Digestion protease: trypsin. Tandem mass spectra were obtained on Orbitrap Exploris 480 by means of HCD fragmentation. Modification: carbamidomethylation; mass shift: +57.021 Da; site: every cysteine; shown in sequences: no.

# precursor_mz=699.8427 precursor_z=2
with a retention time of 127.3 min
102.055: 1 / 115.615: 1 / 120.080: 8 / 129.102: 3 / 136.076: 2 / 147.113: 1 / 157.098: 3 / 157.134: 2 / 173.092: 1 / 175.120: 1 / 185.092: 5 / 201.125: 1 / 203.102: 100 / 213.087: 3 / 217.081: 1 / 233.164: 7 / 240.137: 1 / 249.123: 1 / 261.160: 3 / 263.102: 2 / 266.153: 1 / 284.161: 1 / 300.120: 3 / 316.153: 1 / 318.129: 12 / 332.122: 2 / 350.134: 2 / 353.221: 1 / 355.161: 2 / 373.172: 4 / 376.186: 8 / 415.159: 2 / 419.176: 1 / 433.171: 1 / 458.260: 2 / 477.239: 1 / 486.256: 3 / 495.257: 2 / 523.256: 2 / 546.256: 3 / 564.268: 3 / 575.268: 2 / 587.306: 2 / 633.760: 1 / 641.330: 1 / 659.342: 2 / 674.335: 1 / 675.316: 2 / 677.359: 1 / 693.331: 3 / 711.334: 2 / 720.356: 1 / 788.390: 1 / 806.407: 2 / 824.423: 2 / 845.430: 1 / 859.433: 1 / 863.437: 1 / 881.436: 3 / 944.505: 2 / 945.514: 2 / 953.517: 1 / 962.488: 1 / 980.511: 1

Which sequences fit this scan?
LFDFSTLGVTDPS 0.99

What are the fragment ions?
120.080 imm(F); 129.102 int(GV-CO); 157.098 int(GV); 185.092 y2-H2O; 201.125 int(VT); 203.102 y2; 213.087 int(DP); 217.081 int(TD); 233.164 a2; 261.160 b2; 263.102 int(FD); 300.120 y3-H2O; 318.129 y3; 332.122 int(DFS-H2O); 350.134 int(DFS); 373.172 int(GVTD); 376.186 b3; 419.176 y4; 495.257 a4; 523.256 b4; 575.268 y6; 693.331 b6-H2O; 711.334 b6; 806.407 b7-H2O; 824.423 b7; 863.437 b8-H2O; 881.436 b8; 962.488 b9-H2O; 980.511 b9

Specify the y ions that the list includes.
y2, y3, y4 and y6.

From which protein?
tRNA-cytidine(32) 2-sulfurtransferase (ttcA, Q1MG13, Rhizobium johnstonii), residues 277 to 289 (shared; other genes: 2).

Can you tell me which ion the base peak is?
That's y2 at m/z 203.102, in other words the last 2 residues (PS), charge 1+.

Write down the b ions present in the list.
b2, b3, b4, b6, b7, b8 and b9.